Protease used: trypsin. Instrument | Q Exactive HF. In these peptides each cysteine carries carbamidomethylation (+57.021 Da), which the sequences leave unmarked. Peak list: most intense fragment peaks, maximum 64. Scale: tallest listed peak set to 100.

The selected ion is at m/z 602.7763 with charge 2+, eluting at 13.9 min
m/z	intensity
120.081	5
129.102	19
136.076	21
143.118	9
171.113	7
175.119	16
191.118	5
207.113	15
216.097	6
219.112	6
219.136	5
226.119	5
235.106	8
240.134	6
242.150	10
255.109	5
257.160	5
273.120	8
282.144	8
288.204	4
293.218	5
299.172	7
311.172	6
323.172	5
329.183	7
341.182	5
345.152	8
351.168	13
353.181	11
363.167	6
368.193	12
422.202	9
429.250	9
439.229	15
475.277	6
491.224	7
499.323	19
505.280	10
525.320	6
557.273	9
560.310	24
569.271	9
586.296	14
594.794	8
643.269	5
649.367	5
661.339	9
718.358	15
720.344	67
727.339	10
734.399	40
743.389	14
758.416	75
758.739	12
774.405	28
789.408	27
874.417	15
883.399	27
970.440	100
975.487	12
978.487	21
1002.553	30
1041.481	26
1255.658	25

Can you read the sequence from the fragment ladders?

Precursor (2+) at m/z 602.7763: neutral mass 1203.538 Da.

y ladder, read from the C-terminal end, beginning with water plus a proton (19.018):
y1 175.119: +156.101 = R
y 560.310: +385.191 = unidentified residues
y 720.344: +160.034 = C(+57.02)
y 883.399: +163.055 = Y
y 970.440: +87.041 = S
y 1041.481: +71.041 = A
Last y -> MH+ (whole peptide): 163.06 = Y

These steps get as far as YASYC<gap 385.191>R, leaving the gaps open.

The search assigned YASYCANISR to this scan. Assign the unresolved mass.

Gap 385.191 -> ANIS (385.196)
Peptide mass: 1203.534 Da (calculated).

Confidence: high
Assigned peaks:
* 175.119 = y1
* 560.310 = y5
* 720.344 = y6
* 883.399 = y7
* 970.440 = y8
* 1041.481 = y9
* 235.106 = b2
* 207.113 = a2
* 299.172 = int(ANI)
* 136.076 = immonium Y